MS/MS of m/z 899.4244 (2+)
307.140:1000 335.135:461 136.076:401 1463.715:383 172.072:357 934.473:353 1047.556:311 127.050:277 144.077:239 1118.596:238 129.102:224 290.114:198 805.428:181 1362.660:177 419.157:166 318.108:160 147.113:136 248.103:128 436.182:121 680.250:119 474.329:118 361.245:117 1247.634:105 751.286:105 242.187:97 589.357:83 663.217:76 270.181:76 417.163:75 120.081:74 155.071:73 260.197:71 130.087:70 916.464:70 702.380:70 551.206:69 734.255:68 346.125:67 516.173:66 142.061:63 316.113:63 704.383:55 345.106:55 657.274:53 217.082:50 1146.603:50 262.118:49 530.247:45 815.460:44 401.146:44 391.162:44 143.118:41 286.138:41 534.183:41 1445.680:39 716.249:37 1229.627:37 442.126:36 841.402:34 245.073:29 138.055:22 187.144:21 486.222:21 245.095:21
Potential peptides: {"[Carbamidomethyl]-NYTDEAIETDDLTIK": "45%"}
Neutral mass: 1796.834 Da
Ion assignments: 307.140: a2 | 335.135: b2 | 136.076: imm. Y | 1463.715: y13 | 172.072: b1 | 934.473: y8 | 1047.556: y9 | 144.077: a1 | 1118.596: y10 | 129.102: y1-H2O | 805.428: y7 | 1362.660: y12 | 419.157: b3-NH3 | 318.108: b2-NH3 | 147.113: y1 | 436.182: b3 | 680.250: b5 | 474.329: y4 | 361.245: y3 | 1247.634: y11 | 751.286: b6 | 242.187: y2-H2O | 589.357: y5 | 417.163: int. TDEA | 260.197: y2 | 130.087: y1-NH3 | 916.464: y8-H2O | 551.206: b4 | 734.255: b6-NH3 | 346.125: int. TDE | 316.113: int. DEA | 704.383: y6 | 217.082: int. TD | 534.183: b4-NH3 | 1229.627: y11-H2O

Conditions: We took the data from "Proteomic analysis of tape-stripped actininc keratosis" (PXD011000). The biological material was derived from Homo sapiens. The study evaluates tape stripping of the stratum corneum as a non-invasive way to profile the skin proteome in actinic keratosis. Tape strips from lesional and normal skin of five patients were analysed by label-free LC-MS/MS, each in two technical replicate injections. The sample: material: skin stratum corneum (tape strip); clinical group: actinic keratosis lesion. The peptides come from proteins digested with trypsin. Precursors were fragmented using HCD; instrument: Q Exactive.